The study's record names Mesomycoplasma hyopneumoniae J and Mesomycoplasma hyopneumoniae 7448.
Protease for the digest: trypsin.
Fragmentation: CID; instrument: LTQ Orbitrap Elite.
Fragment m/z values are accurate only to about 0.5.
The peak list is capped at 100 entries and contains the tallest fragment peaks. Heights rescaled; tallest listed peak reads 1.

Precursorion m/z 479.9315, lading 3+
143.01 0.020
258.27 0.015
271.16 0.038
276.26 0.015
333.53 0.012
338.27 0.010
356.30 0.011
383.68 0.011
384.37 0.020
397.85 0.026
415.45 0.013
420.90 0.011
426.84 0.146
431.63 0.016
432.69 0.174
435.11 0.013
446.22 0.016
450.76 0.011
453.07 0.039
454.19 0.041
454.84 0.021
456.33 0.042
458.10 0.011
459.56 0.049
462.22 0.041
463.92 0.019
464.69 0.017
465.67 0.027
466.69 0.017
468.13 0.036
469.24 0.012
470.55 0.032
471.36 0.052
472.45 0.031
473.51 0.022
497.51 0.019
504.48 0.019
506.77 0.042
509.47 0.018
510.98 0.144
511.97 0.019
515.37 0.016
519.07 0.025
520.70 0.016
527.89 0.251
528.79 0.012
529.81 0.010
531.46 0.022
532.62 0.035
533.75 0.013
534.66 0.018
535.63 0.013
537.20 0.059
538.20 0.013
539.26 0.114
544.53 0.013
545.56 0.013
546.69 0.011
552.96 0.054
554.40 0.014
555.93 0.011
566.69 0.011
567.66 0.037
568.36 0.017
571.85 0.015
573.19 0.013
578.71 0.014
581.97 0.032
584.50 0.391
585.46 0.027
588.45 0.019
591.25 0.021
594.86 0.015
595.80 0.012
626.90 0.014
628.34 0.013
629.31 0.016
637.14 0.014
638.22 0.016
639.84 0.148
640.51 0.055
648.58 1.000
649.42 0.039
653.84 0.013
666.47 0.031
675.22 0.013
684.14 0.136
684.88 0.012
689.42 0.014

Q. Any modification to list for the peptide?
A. None.

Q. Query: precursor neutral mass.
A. Neutral mass: 1436.773 Da; formula: (m/z − 1.00728) × 3.

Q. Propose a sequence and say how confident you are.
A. AAQIFLKFNEEK - 0.99

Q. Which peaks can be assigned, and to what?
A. 271.16 is b(3), 384.37 is b(4), 397.85 is y(6)++, 426.84 is y(10)-H2O+++, 432.69 is y(10)+++, 527.89 is y(8)++, 531.46 is b(5), 581.97 is b(10)++, 584.50 is y(9)++, 639.84 is y(10)-NH3++ or y(10)-H2O++, 648.58 is y(10)++, 666.47 is y(5), 684.14 is y(11)++

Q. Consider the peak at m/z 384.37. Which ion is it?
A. The m/z 384.37 peak is b(4), meaning the first 4 residues (AAQI), charge 1+.

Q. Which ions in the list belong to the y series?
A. y5, y6, y8, y9, y10 and y11.